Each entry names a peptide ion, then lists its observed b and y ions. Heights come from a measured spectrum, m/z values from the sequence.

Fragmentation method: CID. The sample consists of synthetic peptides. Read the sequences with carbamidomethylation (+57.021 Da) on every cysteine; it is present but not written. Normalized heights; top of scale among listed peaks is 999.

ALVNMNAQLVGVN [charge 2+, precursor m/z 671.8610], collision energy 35
232.129 -> 17 y2; 284.197 -> 61 b3; 289.151 -> 334 y3; 388.219 -> 141 y4; 398.240 -> 42 b4; 501.303 -> 191 y5; 529.280 -> 109 b5; 629.362 -> 198 y6; 643.323 -> 512 b6; 700.399 -> 102 y7
714.360 -> 98 b7; 814.442 -> 198 y8; 842.419 -> 145 b8; 945.482 -> 59 y9; 955.503 -> 186 b9; 1054.571 -> 999 b10; 1059.525 -> 137 y10; 1111.593 -> 367 b11; 1158.594 -> 4 y11; 1210.661 -> 395 b12

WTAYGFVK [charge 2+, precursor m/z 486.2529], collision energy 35
147.113 -> 31 y1; 246.181 -> 128 y2; 288.134 -> 330 b2; 307.171 -> 3 y5(2+); 359.171 -> 35 b3; 393.213 -> 38 y7(2+); 393.250 -> 38 y3; 450.271 -> 149 y4; 522.235 -> 23 b4; 579.256 -> 9 b5
613.334 -> 228 y5; 684.372 -> 999 y6; 726.325 -> 13 b6; 785.419 -> 157 y7; 825.393 -> 66 b7

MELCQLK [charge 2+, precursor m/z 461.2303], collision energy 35
147.113 -> 15 y1; 260.197 -> 25 y2; 261.090 -> 413 b2; 274.647 -> 1 y4(2+); 331.189 -> 19 y5(2+); 374.174 -> 77 b3; 388.255 -> 28 y3; 395.710 -> 6 y6(2+); 534.205 -> 15 b4; 548.286 -> 213 y4
661.370 -> 999 y5; 662.264 -> 194 b5; 775.348 -> 62 b6; 790.413 -> 272 y6

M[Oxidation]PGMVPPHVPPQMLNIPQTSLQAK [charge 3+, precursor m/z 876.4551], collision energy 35
245.095 -> 1 b2; 302.117 -> 13 b3; 324.190 -> 6 y6(2+); 346.208 -> 12 y3; 388.219 -> 3 y7(2+); 432.199 -> 15 b8(2+); 433.157 -> 11 b4; 436.745 -> 56 y8(2+); 459.293 -> 15 y4; 493.287 -> 22 y9(2+)
530.259 -> 8 b10(2+); 532.226 -> 57 b5; 546.325 -> 39 y5; 550.309 -> 12 y10(2+); 578.786 -> 4 b11(2+); 606.851 -> 18 y11(2+); 629.279 -> 18 b6; 642.815 -> 47 b12(2+); 647.372 -> 68 y6; 672.371 -> 10 y12(2+)
708.335 -> 77 b13(2+); 726.331 -> 63 b7; 736.401 -> 16 y13(2+); 764.877 -> 103 b14(2+); 775.431 -> 36 y7; 784.927 -> 44 y14(2+); 821.899 -> 266 b15(2+); 833.453 -> 999 y15(2+); 863.390 -> 65 b8; 872.484 -> 10 y8
951.517 -> 29 y17(2+); 962.459 -> 386 b9; 985.568 -> 75 y9; 990.996 -> 28 b18(2+); 1000.043 -> 23 y18(2+); 1041.520 -> 21 b19(2+); 1048.570 -> 238 y19(2+); 1059.511 -> 12 b10; 1085.036 -> 12 b20(2+); 1098.104 -> 50 y20(2+)
1099.611 -> 150 y10; 1141.578 -> 14 b21(2+); 1156.564 -> 7 b11; 1163.624 -> 11 y21(2+); 1205.608 -> 36 b22(2+); 1212.695 -> 43 y11; 1240.661 -> 32 y23(2+); 1241.126 -> 32 b23(2+); 1284.623 -> 15 b12; 1343.735 -> 20 y12
1415.663 -> 12 b13; 1471.794 -> 4 y13; 1528.747 -> 13 b14; 1568.846 -> 6 y14; 1642.790 -> 2 b15; 1665.899 -> 14 y15; 1755.874 -> 11 b16; 1764.968 -> 1 y16; 1999.079 -> 1 y18

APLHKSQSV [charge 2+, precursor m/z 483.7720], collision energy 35
169.097 -> 98 b2; 205.118 -> 76 y2; 210.124 -> 3 b4(2+); 274.171 -> 5 b5(2+); 282.181 -> 80 b3; 333.177 -> 18 y3; 343.185 -> 176 y6(2+); 381.716 -> 104 b7(2+); 399.727 -> 550 y7(2+); 419.240 -> 274 b4
420.209 -> 87 y4; 425.233 -> 405 b8(2+); 448.253 -> 999 y8(2+); 547.335 -> 87 b5; 548.304 -> 301 y5; 634.367 -> 22 b6; 685.363 -> 555 y6; 762.426 -> 108 b7; 798.447 -> 254 y7; 849.458 -> 58 b8
895.500 -> 12 y8

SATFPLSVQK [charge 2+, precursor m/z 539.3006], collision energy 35
159.076 -> 16 b2; 260.124 -> 103 b3; 275.171 -> 21 y2; 336.208 -> 93 y6(2+); 374.240 -> 28 y3; 407.193 -> 115 b4; 409.742 -> 48 y7(2+); 460.266 -> 368 y8(2+); 461.272 -> 70 y4; 495.785 -> 12 y9(2+)
504.245 -> 12 b5; 574.356 -> 26 y5; 617.329 -> 37 b6; 671.409 -> 999 y6; 704.361 -> 13 b7; 803.430 -> 18 b8; 818.477 -> 224 y7; 919.525 -> 150 y8; 931.488 -> 54 b9; 990.562 -> 1 y9

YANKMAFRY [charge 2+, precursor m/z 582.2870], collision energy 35
182.081 -> 10 y1; 235.108 -> 90 b2; 239.126 -> 1 b4(2+); 338.182 -> 67 y2; 340.165 -> 4 b6(2+); 344.168 -> 2 y5(2+); 349.151 -> 90 b3; 408.215 -> 35 y6(2+); 413.699 -> 32 b7(2+); 465.237 -> 358 y7(2+)
477.246 -> 116 b4; 485.251 -> 155 y3; 491.750 -> 369 b8(2+); 500.755 -> 509 y8(2+); 556.288 -> 564 y4; 608.286 -> 130 b5; 679.323 -> 65 b6; 687.328 -> 999 y5; 815.423 -> 204 y6; 826.392 -> 33 b7
929.466 -> 126 y7; 982.493 -> 7 b8; 1000.503 -> 15 y8

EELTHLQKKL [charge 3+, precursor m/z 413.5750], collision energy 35
132.102 -> 33 y1; 194.650 -> 7 y3(2+); 259.092 -> 37 b2; 260.197 -> 18 y2; 315.221 -> 71 y5(2+); 362.187 -> 9 b6(2+); 372.177 -> 4 b3; 383.750 -> 338 y6(2+); 388.292 -> 35 y3; 426.217 -> 32 b7(2+)
434.274 -> 999 y7(2+); 473.224 -> 5 b4; 490.264 -> 8 b8(2+); 490.816 -> 773 y8(2+); 516.350 -> 10 y4; 554.311 -> 706 b9(2+); 610.283 -> 6 b5; 629.434 -> 9 y5; 723.367 -> 1 b6; 766.493 -> 1 y6
851.426 -> 1 b7; 979.521 -> 1 b8; 980.625 -> 1 y8

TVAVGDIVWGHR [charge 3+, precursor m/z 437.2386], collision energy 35
175.119 -> 2 y1; 185.103 -> 2 y3(2+); 201.123 -> 157 b2; 272.160 -> 16 b3; 278.143 -> 9 y4(2+); 312.178 -> 2 y2; 327.677 -> 4 y5(2+); 369.199 -> 12 y3; 371.229 -> 14 b4; 384.219 -> 20 y6(2+)
428.250 -> 5 b5; 470.243 -> 71 y8(2+); 519.778 -> 65 y9(2+); 543.277 -> 8 b6; 555.279 -> 999 y4; 555.296 -> 999 y10(2+); 568.298 -> 1 b11(2+); 604.830 -> 17 y11(2+); 654.347 -> 4 y5; 656.361 -> 5 b7
755.430 -> 4 b8; 767.431 -> 1 y6; 882.458 -> 1 y7; 939.480 -> 1 y8; 941.509 -> 1 b9

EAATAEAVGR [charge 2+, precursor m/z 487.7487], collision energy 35
175.119 -> 39 y1; 201.087 -> 69 b2; 232.140 -> 920 y2; 266.148 -> 3 y5(2+); 272.124 -> 96 b3; 301.666 -> 1 y6(2+); 331.209 -> 541 y3; 352.190 -> 106 y7(2+); 373.172 -> 102 b4; 387.709 -> 144 y8(2+)
402.246 -> 871 y4; 423.227 -> 8 y9(2+); 444.209 -> 102 b5; 531.289 -> 999 y5; 573.251 -> 49 b6; 602.326 -> 833 y6; 644.289 -> 44 b7; 703.373 -> 264 y7; 743.357 -> 81 b8; 774.410 -> 183 y8
800.378 -> 18 b9; 845.448 -> 2 y9

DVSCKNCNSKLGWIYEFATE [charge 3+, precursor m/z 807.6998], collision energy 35
249.108 -> 53 y2; 302.135 -> 39 b3; 320.145 -> 36 y3; 462.165 -> 23 b4; 467.214 -> 44 y4; 533.208 -> 18 b9(2+); 590.260 -> 21 b5; 596.256 -> 50 y5; 597.255 -> 40 b10(2+); 653.798 -> 92 b11(2+)
678.845 -> 68 y11(2+); 682.308 -> 70 b12(2+); 704.303 -> 54 b6; 722.361 -> 396 y12(2+); 775.348 -> 236 b13(2+); 779.383 -> 194 y13(2+); 831.890 -> 206 b14(2+); 859.398 -> 14 y14(2+); 864.334 -> 28 b7; 872.404 -> 113 y7
913.422 -> 203 b15(2+); 916.420 -> 88 y15(2+); 977.943 -> 207 b16(2+); 978.377 -> 352 b8; 980.467 -> 68 y16(2+); 1051.477 -> 370 b17(2+); 1058.483 -> 79 y8; 1065.409 -> 90 b9; 1086.996 -> 999 b18(2+); 1103.998 -> 141 y18(2+)
1115.504 -> 29 y9; 1137.520 -> 405 b19(2+); 1153.533 -> 12 y19(2+); 1193.504 -> 24 b10; 1228.589 -> 17 y10; 1306.588 -> 16 b11; 1356.683 -> 4 y11; 1363.609 -> 5 b12; 1443.715 -> 17 y12; 1557.758 -> 5 y13

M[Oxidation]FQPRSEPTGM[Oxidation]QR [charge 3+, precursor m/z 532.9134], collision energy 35
175.119 -> 16 y1; 225.610 -> 4 y3(2+); 254.121 -> 13 y4(2+); 295.111 -> 263 b2; 303.178 -> 18 y2; 304.645 -> 5 y5(2+); 338.665 -> 18 b5(2+); 353.171 -> 549 y6(2+); 382.181 -> 11 b6(2+); 417.692 -> 9 y7(2+)
423.170 -> 390 b3; 446.703 -> 603 b7(2+); 450.213 -> 25 y3; 461.208 -> 9 y8(2+); 495.229 -> 51 b8(2+); 507.234 -> 134 y4; 520.222 -> 13 b4; 539.259 -> 7 y9(2+); 545.753 -> 28 b9(2+); 574.264 -> 8 b10(2+)
587.785 -> 999 y10(2+); 608.282 -> 85 y5; 647.781 -> 14 b11(2+); 651.815 -> 835 y11(2+); 676.324 -> 15 b5; 705.335 -> 496 y6; 711.811 -> 9 b12(2+); 725.349 -> 204 y12(2+); 763.356 -> 7 b6; 834.377 -> 10 y7
892.398 -> 224 b7; 921.409 -> 9 y8; 1090.499 -> 3 b9; 1174.563 -> 1 y10

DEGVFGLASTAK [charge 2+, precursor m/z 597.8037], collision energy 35
218.150 -> 7 y2; 245.077 -> 98 b2; 295.679 -> 1 y6(2+); 302.098 -> 179 b3; 319.198 -> 38 y3; 324.190 -> 1 y7(2+); 397.724 -> 3 y8(2+); 401.167 -> 357 b4; 406.230 -> 131 y4; 447.258 -> 1 y9(2+)
475.769 -> 12 y10(2+); 477.267 -> 117 y5; 540.290 -> 15 y11(2+); 548.235 -> 127 b5; 590.351 -> 36 y6; 605.257 -> 5 b6; 647.372 -> 259 y7; 718.341 -> 75 b7; 789.378 -> 115 b8; 794.441 -> 999 y8
876.410 -> 40 b9; 893.509 -> 25 y9; 950.531 -> 172 y10; 977.457 -> 7 b10; 1048.495 -> 11 b11